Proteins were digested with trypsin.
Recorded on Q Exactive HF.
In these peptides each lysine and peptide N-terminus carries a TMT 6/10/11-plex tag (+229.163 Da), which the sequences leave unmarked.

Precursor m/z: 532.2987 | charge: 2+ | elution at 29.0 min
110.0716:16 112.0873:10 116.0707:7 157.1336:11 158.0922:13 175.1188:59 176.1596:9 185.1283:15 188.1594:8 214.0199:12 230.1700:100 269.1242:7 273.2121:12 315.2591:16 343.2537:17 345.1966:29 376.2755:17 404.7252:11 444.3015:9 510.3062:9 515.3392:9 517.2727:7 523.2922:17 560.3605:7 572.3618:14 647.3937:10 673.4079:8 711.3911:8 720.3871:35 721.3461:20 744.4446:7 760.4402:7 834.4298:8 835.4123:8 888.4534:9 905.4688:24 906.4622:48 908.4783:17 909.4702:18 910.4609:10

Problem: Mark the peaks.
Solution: 175.1188 y(1) +R, 721.3461 y(7), 343.2537 b(1) +I, 444.3015 b(2) +T, 515.3392 b(3) +A, 572.3618 b(4) +G, 673.4079 b(5) +T, 760.4402 b(6) +S, 158.0922 y(1)-NH3, 315.2591 a(1), 523.2922 p-H2O 2+, 112.0873 immonium R-NH3, 230.1700 cleaved tag

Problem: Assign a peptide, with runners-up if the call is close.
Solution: ITAGTSER
Reliability: very strong

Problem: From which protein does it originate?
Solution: Inter-alpha-trypsin inhibitor heavy chain 4 (ITIH4, A0A3Q2H3F6), residues 713 to 720.

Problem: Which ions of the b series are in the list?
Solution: b1, b2, b3, b4, b5 and b6.